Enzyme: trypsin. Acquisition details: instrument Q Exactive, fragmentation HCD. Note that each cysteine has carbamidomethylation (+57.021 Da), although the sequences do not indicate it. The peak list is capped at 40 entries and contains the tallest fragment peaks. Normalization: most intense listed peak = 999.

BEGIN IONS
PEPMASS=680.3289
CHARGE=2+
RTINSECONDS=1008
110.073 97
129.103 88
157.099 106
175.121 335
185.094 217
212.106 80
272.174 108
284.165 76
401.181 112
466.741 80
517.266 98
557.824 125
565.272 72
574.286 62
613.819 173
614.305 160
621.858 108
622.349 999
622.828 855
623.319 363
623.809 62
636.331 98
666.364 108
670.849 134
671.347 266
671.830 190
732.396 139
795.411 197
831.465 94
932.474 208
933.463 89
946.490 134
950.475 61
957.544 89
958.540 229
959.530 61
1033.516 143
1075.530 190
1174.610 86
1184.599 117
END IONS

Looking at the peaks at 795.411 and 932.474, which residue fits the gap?
The gap equals 137.063 and corresponds to histidine (H), which has a residue mass of 137.059.

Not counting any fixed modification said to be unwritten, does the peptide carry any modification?
No modification to report.

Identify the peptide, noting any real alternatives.
DPNTHENLTYR
Probability correct: 0.99

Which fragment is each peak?
175.121 y1, 185.094 a2, 932.474 y7, 795.411 y6, 613.819 y10-18^2+, 614.305 y10-17^2+, 1033.516 y8, 666.364 y5, 517.266 y8^2+, 110.073 imm(H), 466.741 y7^2+, 565.272 y9-18^2+, 574.286 y9^2+

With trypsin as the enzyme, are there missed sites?
No site was missed.

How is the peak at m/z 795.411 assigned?
The ion y6 accounts for m/z 795.411: the last 6 residues (ENLTYR), charge 1+.